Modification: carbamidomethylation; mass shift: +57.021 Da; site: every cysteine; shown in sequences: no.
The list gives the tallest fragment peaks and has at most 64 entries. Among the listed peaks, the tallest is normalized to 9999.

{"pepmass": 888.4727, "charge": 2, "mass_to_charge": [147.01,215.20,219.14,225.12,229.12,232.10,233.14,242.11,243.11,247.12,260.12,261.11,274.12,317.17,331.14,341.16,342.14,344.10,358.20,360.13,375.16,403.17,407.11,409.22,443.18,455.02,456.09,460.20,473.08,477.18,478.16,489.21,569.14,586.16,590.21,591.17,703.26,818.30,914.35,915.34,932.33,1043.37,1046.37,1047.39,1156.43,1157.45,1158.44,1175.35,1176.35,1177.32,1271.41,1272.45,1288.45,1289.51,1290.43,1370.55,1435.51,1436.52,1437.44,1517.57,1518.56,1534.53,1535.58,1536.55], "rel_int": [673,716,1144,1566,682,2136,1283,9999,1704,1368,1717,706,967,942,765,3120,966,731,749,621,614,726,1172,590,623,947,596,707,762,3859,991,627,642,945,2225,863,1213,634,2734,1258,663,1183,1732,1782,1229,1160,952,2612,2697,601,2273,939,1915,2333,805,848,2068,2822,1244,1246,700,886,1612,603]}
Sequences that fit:
1) LQVFIENNDIICGLK, probability 99%
Chemical formula: C79H130N20O24S
Calculated mass: 1774.9288 Da
Precursor mass error: +1.2 ppm
Explained intensity: 48%
Order not shown by the fragments: L1-Q2
Explained peaks:
147.01,y1
260.12,y2
317.17,y3
477.18,y4
590.21,y5
703.26,y6
818.30,y7
932.33,y8
1046.37,y9
1175.35,y10
1288.45,y11
1435.51,y12
1534.53,y13
242.11,b2
341.16,b3
914.35,y8-H2O
1517.57,y13-NH3
225.12,b2-NH3
478.16,y4 isotope
591.17,y5 isotope
915.34,y8-H2O isotope
1518.56,y13-NH3 isotope

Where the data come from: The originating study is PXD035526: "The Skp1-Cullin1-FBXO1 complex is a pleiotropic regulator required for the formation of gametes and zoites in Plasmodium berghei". The origin of the sample is Plasmodium berghei anka. Sample conditions: strain: ANKA; extract: anti-HA co-immunoprecipitation. Fragments were measured at unit resolution, so match them within 0.5 m/z.